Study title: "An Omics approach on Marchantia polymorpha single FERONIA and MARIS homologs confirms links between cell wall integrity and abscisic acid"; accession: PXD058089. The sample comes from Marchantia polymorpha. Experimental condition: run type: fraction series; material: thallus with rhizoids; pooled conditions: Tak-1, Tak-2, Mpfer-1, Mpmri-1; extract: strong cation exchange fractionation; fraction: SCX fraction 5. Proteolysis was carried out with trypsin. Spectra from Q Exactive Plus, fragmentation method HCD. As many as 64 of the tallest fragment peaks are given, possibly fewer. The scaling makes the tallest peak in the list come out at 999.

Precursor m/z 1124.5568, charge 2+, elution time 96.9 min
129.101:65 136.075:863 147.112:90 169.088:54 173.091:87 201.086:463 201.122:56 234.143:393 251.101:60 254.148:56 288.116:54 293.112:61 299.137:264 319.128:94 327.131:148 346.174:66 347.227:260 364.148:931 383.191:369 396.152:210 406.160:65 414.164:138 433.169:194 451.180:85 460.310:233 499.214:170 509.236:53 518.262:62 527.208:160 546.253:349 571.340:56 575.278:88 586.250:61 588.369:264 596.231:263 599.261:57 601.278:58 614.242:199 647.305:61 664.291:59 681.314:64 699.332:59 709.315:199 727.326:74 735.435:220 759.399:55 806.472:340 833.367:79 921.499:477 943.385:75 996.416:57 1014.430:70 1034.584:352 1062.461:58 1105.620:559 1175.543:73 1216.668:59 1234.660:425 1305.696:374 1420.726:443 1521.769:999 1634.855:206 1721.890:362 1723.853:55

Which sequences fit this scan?
AEYYSITDAEALDAFQLLSK
Probability correct: 99%

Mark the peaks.
1521.769: y14, 364.148: b3, 136.075: immonium Y, 1105.620: y10, 921.499: y8, 201.086: b2, 1420.726: y13, 1234.660: y11, 234.143: y2, 1305.696: y12, 1721.890: y16, 1034.584: y9, 806.472: y7, 299.137: internal YY-CO, 588.369: y5, 596.231: b5-H2O, 347.227: y3, 460.310: y4, 735.435: y6, 396.152: internal YYS-H2O, 1634.855: y15, 614.242: b5, 709.315: b6-H2O, 499.214: a4, 527.208: b4, 327.131: internal YY, 414.164: internal YYS, 147.112: y1, 173.091: a2, 727.326: b6, 1014.430: b9, 129.101: y1-H2O, 293.112: internal EY, 586.250: a5, 251.101: internal YS, 699.332: a6, 996.416: b9-H2O, 571.340: y5-NH3, 201.122: internal SI, 288.116: internal TDA

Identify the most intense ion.
Peak at m/z 1521.769, assigned y14: the last 14 residues (TDAEALDAFQLLSK), charge 1+.

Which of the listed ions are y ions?
y1, y2, y3, y4, y5, y6, y7, y8, y9, y10, y11, y12, y13, y14, y15 and y16.